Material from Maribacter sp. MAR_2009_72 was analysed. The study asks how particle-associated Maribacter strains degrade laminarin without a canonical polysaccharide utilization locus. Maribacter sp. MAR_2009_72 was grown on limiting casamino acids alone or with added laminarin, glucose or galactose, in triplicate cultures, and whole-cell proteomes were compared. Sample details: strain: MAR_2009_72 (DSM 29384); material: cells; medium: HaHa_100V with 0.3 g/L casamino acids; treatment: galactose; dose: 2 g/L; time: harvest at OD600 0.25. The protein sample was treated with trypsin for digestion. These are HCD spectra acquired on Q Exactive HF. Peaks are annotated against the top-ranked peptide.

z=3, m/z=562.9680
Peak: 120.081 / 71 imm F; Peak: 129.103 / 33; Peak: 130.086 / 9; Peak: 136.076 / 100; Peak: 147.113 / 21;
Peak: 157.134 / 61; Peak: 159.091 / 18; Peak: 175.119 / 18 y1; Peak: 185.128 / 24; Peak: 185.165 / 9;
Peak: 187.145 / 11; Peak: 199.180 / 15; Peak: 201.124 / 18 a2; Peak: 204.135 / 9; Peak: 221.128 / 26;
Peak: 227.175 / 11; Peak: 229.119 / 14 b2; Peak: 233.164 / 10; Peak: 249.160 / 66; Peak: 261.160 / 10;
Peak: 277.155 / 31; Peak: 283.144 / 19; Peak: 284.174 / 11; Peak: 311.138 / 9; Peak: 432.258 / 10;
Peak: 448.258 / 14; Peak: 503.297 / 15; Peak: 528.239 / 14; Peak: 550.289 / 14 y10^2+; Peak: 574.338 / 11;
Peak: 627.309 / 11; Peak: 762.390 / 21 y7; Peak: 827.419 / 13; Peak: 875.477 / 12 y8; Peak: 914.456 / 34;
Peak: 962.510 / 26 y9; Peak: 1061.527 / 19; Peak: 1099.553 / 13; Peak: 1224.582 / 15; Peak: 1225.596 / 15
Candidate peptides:
* IDFVLHSIGMSVNVR 65%
* LDFVLHSIGMSVNVR 25%
The I/L forms fit the peaks equally well.